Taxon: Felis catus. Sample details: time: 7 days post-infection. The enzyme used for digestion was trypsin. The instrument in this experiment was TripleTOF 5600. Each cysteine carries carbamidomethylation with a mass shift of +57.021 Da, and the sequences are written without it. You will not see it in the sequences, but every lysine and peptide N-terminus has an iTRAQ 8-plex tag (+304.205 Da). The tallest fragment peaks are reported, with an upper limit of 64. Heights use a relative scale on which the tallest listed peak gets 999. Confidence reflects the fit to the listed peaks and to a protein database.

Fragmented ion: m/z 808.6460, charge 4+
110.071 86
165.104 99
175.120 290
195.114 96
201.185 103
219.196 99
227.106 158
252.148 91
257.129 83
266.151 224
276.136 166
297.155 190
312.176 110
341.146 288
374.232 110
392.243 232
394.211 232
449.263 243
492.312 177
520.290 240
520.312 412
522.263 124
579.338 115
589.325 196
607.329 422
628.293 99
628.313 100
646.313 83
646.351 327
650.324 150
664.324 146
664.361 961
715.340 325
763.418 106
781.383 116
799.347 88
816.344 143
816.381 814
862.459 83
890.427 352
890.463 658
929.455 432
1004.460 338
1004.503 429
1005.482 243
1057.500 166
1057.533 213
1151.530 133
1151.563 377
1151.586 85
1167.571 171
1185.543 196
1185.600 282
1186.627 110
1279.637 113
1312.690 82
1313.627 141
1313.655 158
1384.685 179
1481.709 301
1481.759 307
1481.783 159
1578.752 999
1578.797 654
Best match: SGASGPENFQVGSMPPAQQQITSGQMHR (prob. 0.99)
PTMs: only the fixed ones
Error: +1.4 ppm
Explained intensity: 68%
Cleavages seen: 21 of 27
Neutral mass: 3230.555 Da
Residues the ladder does not order: P6-E7, V11-M14, G24-M26
Peak labels:
mz,ion
664.361,b5
816.381,y7
890.463,b7
1578.797,y14
929.455,y8
1004.503,b8
607.329,b4
520.312,b3
1151.563,b9
890.427,y16-NH3++
646.351,b5-H2O
715.340,y6
1481.709,y13
175.120,y1
341.146,internal PEN
1185.600,y10
449.263,b2
392.243,b1
394.211,internal PPAQ
266.151,internal PPA
1057.533,y9
589.325,b4-H2O
297.155,internal PAQ
1384.685,y12
492.312,a3
1167.571,y10-H2O
276.136,internal FQ
1313.627,y11
781.383,y21+++
1279.637,b10
312.176,y2
628.293,y5
195.114,internal PP
799.347,y7-NH3
110.071,imm. H
862.459,a7